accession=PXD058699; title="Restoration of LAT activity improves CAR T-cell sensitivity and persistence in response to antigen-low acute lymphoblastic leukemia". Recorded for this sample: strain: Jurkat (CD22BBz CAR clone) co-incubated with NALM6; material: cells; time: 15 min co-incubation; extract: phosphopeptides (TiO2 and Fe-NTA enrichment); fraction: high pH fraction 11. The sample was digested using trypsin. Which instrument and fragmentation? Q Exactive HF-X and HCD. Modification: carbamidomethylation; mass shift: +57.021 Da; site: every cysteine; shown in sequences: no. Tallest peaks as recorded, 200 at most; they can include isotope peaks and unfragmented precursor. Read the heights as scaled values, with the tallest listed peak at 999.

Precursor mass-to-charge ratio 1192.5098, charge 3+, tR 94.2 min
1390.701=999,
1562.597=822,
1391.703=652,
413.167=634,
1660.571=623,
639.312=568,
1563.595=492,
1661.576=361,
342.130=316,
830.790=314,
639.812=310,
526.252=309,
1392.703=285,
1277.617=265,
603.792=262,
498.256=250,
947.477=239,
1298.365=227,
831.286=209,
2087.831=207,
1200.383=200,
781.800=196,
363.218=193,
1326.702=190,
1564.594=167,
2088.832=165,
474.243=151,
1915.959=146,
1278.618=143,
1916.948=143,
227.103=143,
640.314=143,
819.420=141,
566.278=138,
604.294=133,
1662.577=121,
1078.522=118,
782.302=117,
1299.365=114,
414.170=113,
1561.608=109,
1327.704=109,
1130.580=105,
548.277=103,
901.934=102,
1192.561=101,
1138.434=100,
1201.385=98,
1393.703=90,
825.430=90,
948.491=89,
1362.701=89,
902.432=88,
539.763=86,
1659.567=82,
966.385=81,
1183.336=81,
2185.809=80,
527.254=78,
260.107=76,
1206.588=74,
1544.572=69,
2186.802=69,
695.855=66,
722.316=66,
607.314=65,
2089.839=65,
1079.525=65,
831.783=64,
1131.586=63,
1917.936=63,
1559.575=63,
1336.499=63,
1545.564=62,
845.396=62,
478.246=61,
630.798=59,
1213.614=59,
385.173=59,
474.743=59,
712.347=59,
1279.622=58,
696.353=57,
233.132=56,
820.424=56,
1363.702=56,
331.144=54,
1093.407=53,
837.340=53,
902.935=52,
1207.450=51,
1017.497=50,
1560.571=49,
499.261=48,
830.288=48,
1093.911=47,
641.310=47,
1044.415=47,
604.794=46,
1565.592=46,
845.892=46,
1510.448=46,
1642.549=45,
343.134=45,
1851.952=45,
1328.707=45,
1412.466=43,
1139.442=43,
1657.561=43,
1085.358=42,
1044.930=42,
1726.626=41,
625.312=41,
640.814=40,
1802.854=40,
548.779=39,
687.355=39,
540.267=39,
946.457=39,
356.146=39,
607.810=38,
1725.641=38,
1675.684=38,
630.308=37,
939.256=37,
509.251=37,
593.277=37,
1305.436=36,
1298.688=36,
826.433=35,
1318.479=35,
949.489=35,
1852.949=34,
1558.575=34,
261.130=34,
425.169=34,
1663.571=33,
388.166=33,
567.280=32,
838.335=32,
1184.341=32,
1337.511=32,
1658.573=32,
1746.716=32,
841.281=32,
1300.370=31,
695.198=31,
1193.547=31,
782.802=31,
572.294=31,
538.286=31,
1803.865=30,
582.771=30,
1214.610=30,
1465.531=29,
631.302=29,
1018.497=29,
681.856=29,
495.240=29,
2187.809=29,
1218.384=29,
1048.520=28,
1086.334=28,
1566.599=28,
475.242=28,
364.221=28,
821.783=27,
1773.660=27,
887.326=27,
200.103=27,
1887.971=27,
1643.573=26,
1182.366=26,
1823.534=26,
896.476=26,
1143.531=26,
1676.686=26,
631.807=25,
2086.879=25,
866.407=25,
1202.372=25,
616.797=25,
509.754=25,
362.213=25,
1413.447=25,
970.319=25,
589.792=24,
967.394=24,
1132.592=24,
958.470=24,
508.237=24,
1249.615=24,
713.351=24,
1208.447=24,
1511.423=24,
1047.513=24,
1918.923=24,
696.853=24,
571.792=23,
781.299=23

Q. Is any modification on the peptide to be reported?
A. Yes. Present: oxidation on M1, phosphorylation on S22 and a SILAC label on K32.

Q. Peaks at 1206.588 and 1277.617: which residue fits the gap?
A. Gap 71.029: alanine (A), residue mass 71.037.

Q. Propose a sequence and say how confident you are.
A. M[Oxidation]LPHAPGVQMQAIPEDAIPEES[Phospho]GDEDEDDPDK[Label:2H(4)] (prob. 99%)

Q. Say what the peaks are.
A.
1390.701 b13
1562.597 y14-98
1391.703 b13 iso1
413.167 int. PEDA
1660.571 y14
639.312 b12(2+)
1563.595 y14-98 iso1
1661.576 y14 iso1
342.130 int. PED
830.790 y14(2+)
639.812 b12(2+) iso1
526.252 int. PEDAI
1392.703 b13 iso2
1277.617 b12
603.792 b11(2+)
947.477 b9
831.286 y14(2+) iso1
2087.831 y19-98
781.800 y14-98(2+)
363.218 y3
1326.702 b13-64
1564.594 y14-98 iso2
2088.832 y19-98 iso1
474.243 b9(2+)
1915.959 b18
1278.618 b12 iso1
1916.948 b18 iso1
227.103 int. PE
640.314 b12(2+) iso2
819.420 b8
566.278 b5
604.294 b11(2+) iso1
1662.577 y14 iso2
1078.522 b10
782.302 y14-98(2+) iso1
414.170 int. PEDA iso1
1327.704 b13-64 iso1
901.934 b17(2+)
1138.434 y10
1393.703 b13 iso3
1362.701 a13
902.432 b17(2+) iso1
539.763 b10(2+)
966.385 y8
2185.809 y19
527.254 int. PEDAI iso1
260.107 int. QM
1206.588 b11
2186.802 y19 iso1
695.855 b13(2+)
722.316 y6
2089.839 y19-98 iso2
1079.525 b10 iso1
831.783 y14(2+) iso2
1917.936 b18 iso2
1336.499 y12-98
478.246 y4
630.798 b12-17(2+)
1213.614 b12-64
474.743 b9(2+) iso1
1279.622 b12 iso2
696.353 b13(2+) iso1
233.132 a2
820.424 b8 iso1
1363.702 a13 iso1
331.144 int. MQA
1093.407 y19(2+)
837.340 y7
902.935 b17(2+) iso2
1207.450 y11-98
1093.911 y19(2+) iso1
641.310 int. PGVQMQ
1044.415 y19-98(2+)
604.794 b11(2+) iso2
1565.592 y14-98 iso3
1642.549 y14-18
343.134 int. PED iso1
1851.952 b18-64
1328.707 b13-64 iso2
1139.442 y10 iso1
640.814 b12(2+) iso3
1802.854 b17
540.267 b10(2+) iso1
356.146 int. PEE
1675.684 y15-98
630.308 b12-18(2+)
593.277 y5
1305.436 y11
1852.949 b18-64 iso1
261.130 b2
1663.571 y14 iso3
388.166 int. QMQ
567.280 b5 iso1
1337.511 y12-98 iso1
1746.716 y16-98
695.198 int. PEES[Phospho]GD
782.802 y14-98(2+) iso2
538.286 a5
1803.865 b17 iso1
1214.610 b12-64 iso1
1465.531 y13-98
631.302 b12-17(2+) iso1
495.240 b4
2187.809 y19 iso2
475.242 b9(2+) iso2
364.221 y3 iso1
821.783 y14-18(2+)
1773.660 y15
887.326 y15(2+)
200.103 int. QA
1676.686 y15-98 iso1
631.807 b12-17(2+) iso2
866.407 b16(2+)
967.394 y8 iso1
958.470 b18(2+)
1249.615 a12
1208.447 y11-98 iso1
1918.923 b18 iso3
696.853 b13(2+) iso2

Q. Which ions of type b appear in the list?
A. b2, b4, b5, b8, b9, b10, b11, b12, b13, b16, b17 and b18.

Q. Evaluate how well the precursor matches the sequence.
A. theoretical_mz=1192.5054; error=+3.7 ppm.